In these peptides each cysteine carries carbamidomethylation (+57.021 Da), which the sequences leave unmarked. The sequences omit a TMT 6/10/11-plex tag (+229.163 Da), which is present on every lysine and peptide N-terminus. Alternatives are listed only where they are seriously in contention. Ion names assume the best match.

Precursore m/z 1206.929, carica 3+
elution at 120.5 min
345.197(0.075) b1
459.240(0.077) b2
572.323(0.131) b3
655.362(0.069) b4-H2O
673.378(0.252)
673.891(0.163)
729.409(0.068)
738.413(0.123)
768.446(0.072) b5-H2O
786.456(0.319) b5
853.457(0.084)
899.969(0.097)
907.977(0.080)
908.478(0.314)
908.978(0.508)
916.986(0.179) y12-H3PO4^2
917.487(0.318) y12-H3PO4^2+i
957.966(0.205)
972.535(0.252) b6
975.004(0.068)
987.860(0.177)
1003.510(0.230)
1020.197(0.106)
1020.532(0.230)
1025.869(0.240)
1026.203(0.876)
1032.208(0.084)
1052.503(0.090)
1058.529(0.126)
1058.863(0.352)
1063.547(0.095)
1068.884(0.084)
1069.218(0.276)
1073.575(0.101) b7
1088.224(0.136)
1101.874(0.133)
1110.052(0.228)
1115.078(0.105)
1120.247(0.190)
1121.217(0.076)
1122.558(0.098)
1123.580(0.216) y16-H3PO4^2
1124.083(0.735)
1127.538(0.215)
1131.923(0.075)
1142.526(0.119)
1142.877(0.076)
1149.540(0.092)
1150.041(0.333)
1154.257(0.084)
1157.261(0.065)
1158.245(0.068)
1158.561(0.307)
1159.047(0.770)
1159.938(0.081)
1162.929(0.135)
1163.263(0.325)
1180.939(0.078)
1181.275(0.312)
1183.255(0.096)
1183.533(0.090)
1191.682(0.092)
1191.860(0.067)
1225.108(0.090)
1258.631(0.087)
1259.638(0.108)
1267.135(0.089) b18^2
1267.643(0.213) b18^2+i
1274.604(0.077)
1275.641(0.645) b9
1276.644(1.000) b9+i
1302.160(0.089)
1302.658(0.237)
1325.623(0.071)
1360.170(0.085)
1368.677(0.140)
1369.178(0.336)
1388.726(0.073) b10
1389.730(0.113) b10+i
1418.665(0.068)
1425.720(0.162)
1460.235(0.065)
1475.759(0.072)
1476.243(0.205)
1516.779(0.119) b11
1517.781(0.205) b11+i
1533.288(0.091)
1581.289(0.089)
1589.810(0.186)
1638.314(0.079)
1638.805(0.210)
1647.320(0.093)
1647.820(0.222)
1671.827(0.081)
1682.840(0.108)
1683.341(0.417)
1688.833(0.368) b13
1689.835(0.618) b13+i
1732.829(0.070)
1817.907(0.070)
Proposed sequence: DNLTLWTSDLQGDQTEEKS[Phospho]KDEGLE
Match probability: 85%
Alternatives: DNLTLWTSDLQGDQT[Phospho]EEKSKDEGLE, probability 15%
Positional isomers that this scan does not fully resolve.
Calculated mass: 3617.7594 Da; Intensity explained: 28%; Backbone bonds with an ion: 11 of 24; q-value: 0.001; Precursor neutral mass: 3617.765 Da; Residues the ladder does not order: T4-L5, S8-D9, G12-D13, Q14-K18, S19-E25

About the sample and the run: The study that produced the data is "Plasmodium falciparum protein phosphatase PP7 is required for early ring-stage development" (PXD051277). The sample analysed here came from Plasmodium falciparum 3D7. Conditions of this sample: strain: 3D7 DiCre PP7-HA:loxP; material: schizonts (saponin-lysed parasite pellet); medium: RPMI 1640 with Albumax II in human erythrocytes; extract: SMOAC phosphopeptide enrichment, basic reversed-phase fractionation; tmt channels: vehicle (DMSO) vs rapamycin-induced PP7 disruption, 5 each; fraction: fraction 4. Cleavage enzyme: trypsin. The peptide ions were fragmented by CID; the mass spectrometer was Orbitrap Eclipse.